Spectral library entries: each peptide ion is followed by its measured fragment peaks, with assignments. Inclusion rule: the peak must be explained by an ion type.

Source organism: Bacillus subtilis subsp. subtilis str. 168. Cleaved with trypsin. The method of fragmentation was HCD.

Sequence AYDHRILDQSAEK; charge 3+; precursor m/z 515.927
102.055/86 = imm E
110.071/80 = imm H
129.102/320 = y1-H2O
130.086/276 = y1-NH3
136.075/999 = imm Y
141.065/95 = int SA-H2O
147.112/249 = y1
159.076/93 = int SA
207.112/550 = a2
235.106/66 = b2
253.093/66 = int DH
258.144/146 = y2-H2O
276.154/90 = y2
294.166/52 = int HR
347.192/65 = y3
434.225/65 = y4
492.747/59 = b8^2
545.256/43 = y5-NH3
556.777/76 = b9^2
562.279/88 = y5
591.290/75 = b10-H2O^2
591.783/61 = b10-NH3^2
598.821/143 = y10^2
656.334/96 = y11^2
677.307/45 = y6
984.486/48 = b8
Posterior probability: 0.99

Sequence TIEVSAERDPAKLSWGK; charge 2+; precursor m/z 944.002
129.102/492 = y1-H2O
147.112/96 = y1
159.090/147 = imm W
186.123/189 = y2-H2O
187.143/999 = a2
204.133/389 = y2
215.138/473 = b2
274.118/95 = int SW
344.180/395 = b3
390.212/402 = y3
477.243/626 = y4
590.325/318 = y5
696.875/82 = b13-H2O^2
718.423/90 = y6
886.513/423 = y8
934.999/95 = precursor-H2O^2
1001.485/916 = b9
1169.576/179 = b11
1297.666/337 = b12
1357.708/81 = y12
1382.757/182 = a13
1392.747/112 = b13-H2O
1410.750/236 = b13
1444.737/115 = y13
1445.745/130 = y13+i
1479.772/125 = b14-H2O
1672.857/142 = y15
Posterior probability: 0.99